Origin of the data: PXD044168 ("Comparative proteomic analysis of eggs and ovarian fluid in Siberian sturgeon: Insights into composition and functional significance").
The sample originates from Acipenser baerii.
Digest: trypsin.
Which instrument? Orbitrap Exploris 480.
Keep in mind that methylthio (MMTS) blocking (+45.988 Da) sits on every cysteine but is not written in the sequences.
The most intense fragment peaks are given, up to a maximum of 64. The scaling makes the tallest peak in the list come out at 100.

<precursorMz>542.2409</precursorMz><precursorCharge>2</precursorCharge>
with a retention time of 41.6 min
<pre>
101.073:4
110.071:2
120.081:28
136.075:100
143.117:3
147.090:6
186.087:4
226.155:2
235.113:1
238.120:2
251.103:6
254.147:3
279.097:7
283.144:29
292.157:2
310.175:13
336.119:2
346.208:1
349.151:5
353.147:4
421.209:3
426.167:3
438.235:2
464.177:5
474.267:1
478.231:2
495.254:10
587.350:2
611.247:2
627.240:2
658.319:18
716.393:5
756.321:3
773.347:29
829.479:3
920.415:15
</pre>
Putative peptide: YFDYGQYK
How sure: 99%
Mods: none; Precursor error: -3.4 ppm; Matched intensity: 86%; Cleavages seen: 6 of 7; Neutral mass: 1082.467 Da
Explained peaks: 310.175 y2, 438.235 y3, 495.254 y4, 658.319 y5, 773.347 y6, 920.415 y7, 426.167 b3, 421.209 y3-NH3, 478.231 y4-NH3, 756.321 y6-NH3, 283.144 a2, 186.087 int. GQ, 251.103 int. DY-CO, 279.097 int. DY, 336.119 int. DYG, 349.151 int. YGQ, 464.177 int. DYGQ, 120.081 immonium F, 136.075 immonium Y